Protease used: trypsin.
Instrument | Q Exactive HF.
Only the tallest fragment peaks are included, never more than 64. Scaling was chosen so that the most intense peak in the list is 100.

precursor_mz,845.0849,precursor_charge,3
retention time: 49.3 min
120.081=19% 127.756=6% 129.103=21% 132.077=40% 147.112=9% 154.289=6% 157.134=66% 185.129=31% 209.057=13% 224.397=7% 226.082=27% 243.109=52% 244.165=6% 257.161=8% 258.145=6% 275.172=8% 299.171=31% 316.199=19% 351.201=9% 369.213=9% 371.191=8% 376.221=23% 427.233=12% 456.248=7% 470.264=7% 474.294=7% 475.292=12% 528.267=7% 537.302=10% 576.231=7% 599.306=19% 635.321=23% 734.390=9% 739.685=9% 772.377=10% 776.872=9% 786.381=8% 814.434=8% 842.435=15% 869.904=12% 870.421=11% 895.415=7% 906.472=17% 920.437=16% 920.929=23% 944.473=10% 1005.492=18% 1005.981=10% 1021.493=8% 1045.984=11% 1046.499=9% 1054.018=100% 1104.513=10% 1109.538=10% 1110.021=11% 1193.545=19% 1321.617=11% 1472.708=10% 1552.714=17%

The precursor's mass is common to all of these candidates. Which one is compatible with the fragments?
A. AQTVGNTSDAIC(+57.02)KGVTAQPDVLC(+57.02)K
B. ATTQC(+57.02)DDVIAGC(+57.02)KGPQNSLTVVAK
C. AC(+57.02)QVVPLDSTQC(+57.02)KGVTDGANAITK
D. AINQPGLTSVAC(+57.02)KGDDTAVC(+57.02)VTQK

Candidate D, AINQPGLTSVAC(+57.02)KGDDTAVC(+57.02)VTQK.

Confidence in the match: 0.99
Marked peaks:
1054.02 → y20++
157.13 → a2
243.11 → internal NQ
185.13 → b2
299.17 → b3
376.22 → y3
635.32 → y5
129.10 → y1-H2O
1193.55 → y11
1005.49 → y19++
1552.71 → y14
906.47 → y8
920.44 → y17++
475.29 → y4
869.90 → y16++
427.23 → b4
1109.54 → y21-NH3++
369.21 → internal PGLT
776.87 → y14++
734.39 → y6
147.11 → y1
1021.49 → y9
275.17 → y2
257.16 → y2-H2O
456.25 → internal PGLTS
258.15 → y2-NH3